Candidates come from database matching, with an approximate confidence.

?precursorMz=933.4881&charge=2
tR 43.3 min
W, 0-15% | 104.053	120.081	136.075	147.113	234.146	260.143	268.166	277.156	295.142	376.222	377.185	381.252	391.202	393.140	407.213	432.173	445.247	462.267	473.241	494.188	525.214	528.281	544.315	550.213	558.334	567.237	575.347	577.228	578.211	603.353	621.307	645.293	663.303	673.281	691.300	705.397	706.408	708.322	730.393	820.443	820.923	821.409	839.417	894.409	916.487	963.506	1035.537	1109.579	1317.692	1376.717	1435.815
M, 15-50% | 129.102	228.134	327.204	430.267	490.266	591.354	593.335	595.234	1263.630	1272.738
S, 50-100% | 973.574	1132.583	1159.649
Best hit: LNVYLMPGMAANPSIFK
Reliability: 0.99
Other possibilities: -
Mods: none
Elemental formula: C86H136N20O22S2
Theoretical neutral mass: 1864.9579 Da
Error: +2.0 ppm
Intensity explained: 43%
Bonds covered: 9 of 16
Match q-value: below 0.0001
Protein's organism: Cellulophaga lytica
Precursor neutral mass: 1864.962 Da
Peak assignments:
imm M	104.053
imm F	120.081
y1-H2O	129.102
imm Y	136.075
y1	147.113
b2	228.134
y2-NH3	277.156
b3	327.204
internal-VYL	376.222
internal-NVY	377.185
internal-PSIF	445.247
b4-NH3	473.241
b4	490.266
y5	591.354
b5	603.353
y6	705.397
y10	1035.537
y11	1132.583
y12	1263.630
y13	1376.717

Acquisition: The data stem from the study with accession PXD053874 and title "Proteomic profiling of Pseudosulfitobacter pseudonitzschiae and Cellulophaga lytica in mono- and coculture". The study covers Cellulophaga lytica and Pseudosulfitobacter pseudonitzschiae. Sample conditions: material: cells from agar colonies; medium: RMAR agar (1.2% agar). Proteins were cut into peptides with trypsin. The peptide ions were fragmented by HCD; the mass spectrometer was Orbitrap Exploris 480.